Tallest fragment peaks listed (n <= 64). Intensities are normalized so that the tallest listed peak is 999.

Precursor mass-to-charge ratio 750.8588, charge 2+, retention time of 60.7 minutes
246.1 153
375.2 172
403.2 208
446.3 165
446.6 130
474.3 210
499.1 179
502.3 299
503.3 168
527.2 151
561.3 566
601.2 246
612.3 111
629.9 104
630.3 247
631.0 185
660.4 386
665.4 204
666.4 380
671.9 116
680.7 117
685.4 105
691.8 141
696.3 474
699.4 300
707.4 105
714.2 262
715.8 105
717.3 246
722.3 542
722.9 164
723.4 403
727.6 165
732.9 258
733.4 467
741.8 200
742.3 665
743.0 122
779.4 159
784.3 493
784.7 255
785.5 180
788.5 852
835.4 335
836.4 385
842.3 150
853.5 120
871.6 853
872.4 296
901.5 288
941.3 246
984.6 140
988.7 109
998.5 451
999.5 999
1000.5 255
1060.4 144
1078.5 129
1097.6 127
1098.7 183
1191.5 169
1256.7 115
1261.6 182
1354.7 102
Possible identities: {"EEEELSPIQAEAR": "99%"}
PTMs: none | Monoisotopic mass: 1499.7104 Da | Bond coverage: 6 of 12 | Observed mass: 1499.703 Da | Order not shown by the fragments: P7-Q9, A12-R13
Annotation:
246.1 y2+
375.2 y3+
446.3 y4+
499.1 b4-H2O+
612.3 b5-H2O+
630.3 b5+
699.4 b6-H2O+
717.3 b6+
742.3 p-H2O++
784.3 y7+
853.5 y8-H2O+
871.6 y8+
872.4 y8+ isotope
984.6 y9+
1354.7 y12-NH3+

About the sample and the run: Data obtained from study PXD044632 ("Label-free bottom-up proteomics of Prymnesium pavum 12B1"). Organism of origin: Prymnesium parvum. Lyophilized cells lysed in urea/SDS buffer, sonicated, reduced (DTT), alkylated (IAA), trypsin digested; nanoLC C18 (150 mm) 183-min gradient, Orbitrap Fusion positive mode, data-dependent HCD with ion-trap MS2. Recorded for this sample: strain: 12B1; material: lyophilized cell pellet; extract: tryptic peptides (urea/SDS lysate). Digestion protease: trypsin. These are CID spectra acquired on Orbitrap Fusion. The fragment scans are low resolution (about ±0.5 m/z).